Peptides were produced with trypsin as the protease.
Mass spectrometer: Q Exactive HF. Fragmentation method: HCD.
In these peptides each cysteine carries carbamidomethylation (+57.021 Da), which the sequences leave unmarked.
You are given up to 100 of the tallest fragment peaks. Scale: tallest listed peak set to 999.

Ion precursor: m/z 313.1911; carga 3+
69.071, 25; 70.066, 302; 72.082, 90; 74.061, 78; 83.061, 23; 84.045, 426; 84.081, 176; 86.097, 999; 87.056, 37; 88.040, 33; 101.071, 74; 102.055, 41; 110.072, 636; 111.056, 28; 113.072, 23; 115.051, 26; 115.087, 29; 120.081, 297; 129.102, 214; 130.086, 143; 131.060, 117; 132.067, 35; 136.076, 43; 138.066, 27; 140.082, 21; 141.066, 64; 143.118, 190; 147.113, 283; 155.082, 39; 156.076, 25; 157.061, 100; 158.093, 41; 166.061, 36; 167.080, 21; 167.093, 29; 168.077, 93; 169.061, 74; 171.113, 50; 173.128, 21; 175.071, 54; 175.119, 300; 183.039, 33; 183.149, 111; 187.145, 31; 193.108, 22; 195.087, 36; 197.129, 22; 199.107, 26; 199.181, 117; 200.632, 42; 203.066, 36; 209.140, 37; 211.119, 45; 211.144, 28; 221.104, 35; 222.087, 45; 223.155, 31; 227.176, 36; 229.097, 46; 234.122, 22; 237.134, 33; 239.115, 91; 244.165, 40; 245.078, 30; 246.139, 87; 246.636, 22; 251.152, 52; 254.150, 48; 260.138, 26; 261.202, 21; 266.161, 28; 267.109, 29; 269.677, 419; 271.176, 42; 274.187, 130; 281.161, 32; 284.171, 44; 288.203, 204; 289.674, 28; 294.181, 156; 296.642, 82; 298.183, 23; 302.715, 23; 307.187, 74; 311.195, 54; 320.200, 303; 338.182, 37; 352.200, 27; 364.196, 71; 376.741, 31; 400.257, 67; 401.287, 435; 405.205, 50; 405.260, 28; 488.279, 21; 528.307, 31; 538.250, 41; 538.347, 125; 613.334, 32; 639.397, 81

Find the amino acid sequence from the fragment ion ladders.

For the precursor at m/z 313.1911 in charge state 3+, the neutral mass is 936.551 Da.

y ions, from the C-terminus, starting at water plus a proton (19.018):
y1 175.119: +156.101 = R
y2 288.203: +113.084 = L/I
y3 401.287: +113.084 = L/I
y4 538.347: +137.060 = H
y5 639.397: +101.050 = T
From the final y ion to the full peptide (MH+): 298.16 = residues left unassigned

Sequence with mass gaps: <298.16>THLLR. Leu and Ile weigh the same, so both are written L.

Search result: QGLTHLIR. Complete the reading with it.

298.16 = QGL (calculated 298.164)
Its calculated mass is 936.550 Da, and the precursor gives 936.551.

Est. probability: 99%
Fragment assignments: 86.097 imm L/I | 110.072 imm H | 401.287 y_3 | 84.045 imm Q-NH3 | 269.677 y_4++ | 320.200 y_5++ | 175.119 y_1 | 288.203 y_2 | 143.118 internal-GL-CO | 538.347 y_4 | 199.181 internal-LI-CO | 168.077 b_2-H2O | 239.115 internal-TH | 639.397 y_5 | 74.061 imm T | 169.061 b_2-NH3 | 101.071 a_1 | 307.187 parent-H2O+++ | 311.195 y_5-H2O++ | 251.152 internal-HL | 171.113 internal-GL | 211.119 internal-TH-CO | 271.176 a_3 | 158.093 a_2 | 227.176 internal-LI | 221.104 internal-TH-H2O | 281.161 b_3-H2O | 223.155 internal-HL-CO | 376.741 y_6++ | 352.200 internal-LTH | 260.138 b_5-H2O++